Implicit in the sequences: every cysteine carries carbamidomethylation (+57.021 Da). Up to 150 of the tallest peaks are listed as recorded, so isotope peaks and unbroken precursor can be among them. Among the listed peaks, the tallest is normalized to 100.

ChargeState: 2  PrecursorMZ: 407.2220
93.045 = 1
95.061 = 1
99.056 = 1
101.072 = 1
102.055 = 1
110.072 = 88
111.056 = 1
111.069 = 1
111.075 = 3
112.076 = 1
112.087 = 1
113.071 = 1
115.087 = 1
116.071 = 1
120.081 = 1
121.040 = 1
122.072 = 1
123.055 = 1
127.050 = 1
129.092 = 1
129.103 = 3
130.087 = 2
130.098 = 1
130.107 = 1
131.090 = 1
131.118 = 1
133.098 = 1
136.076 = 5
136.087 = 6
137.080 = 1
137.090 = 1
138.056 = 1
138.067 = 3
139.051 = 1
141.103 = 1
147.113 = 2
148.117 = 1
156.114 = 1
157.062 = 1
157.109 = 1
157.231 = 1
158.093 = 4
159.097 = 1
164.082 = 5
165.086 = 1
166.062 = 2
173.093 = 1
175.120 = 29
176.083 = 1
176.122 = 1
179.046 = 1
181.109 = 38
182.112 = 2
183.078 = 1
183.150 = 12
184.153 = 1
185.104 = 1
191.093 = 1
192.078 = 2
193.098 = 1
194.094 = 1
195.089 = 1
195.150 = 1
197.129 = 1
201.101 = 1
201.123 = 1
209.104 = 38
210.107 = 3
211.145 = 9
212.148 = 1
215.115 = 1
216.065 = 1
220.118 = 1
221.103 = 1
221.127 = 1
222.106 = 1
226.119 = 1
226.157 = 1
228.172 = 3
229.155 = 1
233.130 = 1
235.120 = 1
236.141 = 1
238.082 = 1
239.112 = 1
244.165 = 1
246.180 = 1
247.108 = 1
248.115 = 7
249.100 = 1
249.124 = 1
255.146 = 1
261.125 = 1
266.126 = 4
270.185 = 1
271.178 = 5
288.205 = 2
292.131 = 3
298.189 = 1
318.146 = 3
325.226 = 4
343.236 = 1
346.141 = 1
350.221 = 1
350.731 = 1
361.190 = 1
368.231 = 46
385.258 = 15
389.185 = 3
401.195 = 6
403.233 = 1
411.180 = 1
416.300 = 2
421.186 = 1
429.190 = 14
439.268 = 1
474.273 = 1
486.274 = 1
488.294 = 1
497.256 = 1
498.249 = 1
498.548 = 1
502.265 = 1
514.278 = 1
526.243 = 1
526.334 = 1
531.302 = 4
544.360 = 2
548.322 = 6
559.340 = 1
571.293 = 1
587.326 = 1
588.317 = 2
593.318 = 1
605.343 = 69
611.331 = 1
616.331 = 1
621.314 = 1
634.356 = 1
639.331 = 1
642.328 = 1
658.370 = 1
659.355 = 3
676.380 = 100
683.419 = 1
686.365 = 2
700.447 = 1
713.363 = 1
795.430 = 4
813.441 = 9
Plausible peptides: {"HAGYPIR": "99%"}
Elemental formula: C37H56N12O9
Calculated mass: 812.4293 Da
Explained intensity: 86%
Bond coverage: 6 of 6
What each peak is:
- 110.072: imm H
- 111.075: imm H iso1
- 112.087: imm R-NH3
- 136.076: imm Y
- 137.080: imm Y iso1
- 157.109: y1-H2O
- 158.093: y1-NH3
- 159.097: y1-NH3 iso1
- 175.120: y1
- 176.122: y1 iso1
- 181.109: a2
- 182.112: a2 iso1
- 183.150: int PI-CO
- 184.153: int PI-CO iso1
- 191.093: b2-H2O
- 209.104: b2
- 210.107: b2 iso1
- 211.145: int PI
- 212.148: int PI iso1
- 233.130: int YP-CO
- 248.115: b3-H2O
- 261.125: int YP
- 266.126: b3
- 271.178: y2-NH3
- 288.205: y2
- 292.131: int AGY
- 318.146: int GYP
- 368.231: y3-NH3
- 385.258: y3
- 389.185: int AGYP
- 401.195: a4
- 411.180: b4-H2O
- 429.190: b4
- 498.249: a5
- 526.243: b5
- 548.322: y4
- 588.317: y5-NH3
- 605.343: y5
- 611.331: a6
- 621.314: b6-H2O
- 639.331: b6
- 659.355: y6-NH3
- 676.380: y6
- 813.441: prec

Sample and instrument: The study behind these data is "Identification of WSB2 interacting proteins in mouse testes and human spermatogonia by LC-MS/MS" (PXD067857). Species listed for the study: Homo sapiens and Mus musculus. Experimental condition: material: testis lysate; treatment: anti-WSB2 pull-down. The peptides result from digestion with trypsin. The mass spectrometer used for acquisition was Orbitrap Fusion Lumos. The peak lists were processed by MaxQuant, which moves fragments of known charge to their 1+ m/z.